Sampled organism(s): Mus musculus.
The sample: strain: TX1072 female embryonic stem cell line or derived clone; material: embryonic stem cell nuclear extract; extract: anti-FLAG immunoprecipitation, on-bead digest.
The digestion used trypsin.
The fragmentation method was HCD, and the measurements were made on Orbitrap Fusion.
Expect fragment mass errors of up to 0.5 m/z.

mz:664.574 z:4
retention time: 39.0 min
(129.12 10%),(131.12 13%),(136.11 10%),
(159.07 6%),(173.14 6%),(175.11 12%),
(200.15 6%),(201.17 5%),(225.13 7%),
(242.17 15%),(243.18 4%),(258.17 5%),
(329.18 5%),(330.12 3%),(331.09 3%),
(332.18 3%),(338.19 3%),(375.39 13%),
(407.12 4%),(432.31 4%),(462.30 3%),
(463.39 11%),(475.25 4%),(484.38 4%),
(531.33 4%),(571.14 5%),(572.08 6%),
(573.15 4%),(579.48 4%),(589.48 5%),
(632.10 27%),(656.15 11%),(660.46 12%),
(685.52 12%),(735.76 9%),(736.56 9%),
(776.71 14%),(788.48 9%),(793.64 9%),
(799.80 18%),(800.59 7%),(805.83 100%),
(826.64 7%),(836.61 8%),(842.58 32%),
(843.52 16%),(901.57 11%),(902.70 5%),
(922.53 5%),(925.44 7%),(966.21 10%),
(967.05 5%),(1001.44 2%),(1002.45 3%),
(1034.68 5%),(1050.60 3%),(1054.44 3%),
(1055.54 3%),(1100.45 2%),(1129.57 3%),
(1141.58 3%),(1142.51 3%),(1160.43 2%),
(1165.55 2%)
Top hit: LQSATSHESMLTDLSEHQEVASVR (almost certain)
Molecular formula: C109H179N33O42S
Calculated mass: 2654.2606 Da
Explained intensity: 44%
Backbone bonds with an ion: 14 of 23
Protein's organism: Mus musculus
Observed mass: 2654.267 Da
Matched peaks: 175.11 (y1); 225.13 (b2-17); 242.17 (b2); 329.18 (b3); 432.31 (y4); 463.39 (y8^2); 531.33 (y5); 660.46 (y6); 685.52 (y12^2); 735.76 (y13^2); 776.71 (y21^3); 788.48 (y7); 805.83 (y22^3); 901.57 (y16^2); 966.21 (y17^2); 1034.68 (y18^2); 1141.58 (y10); 1142.51 (y10 iso1)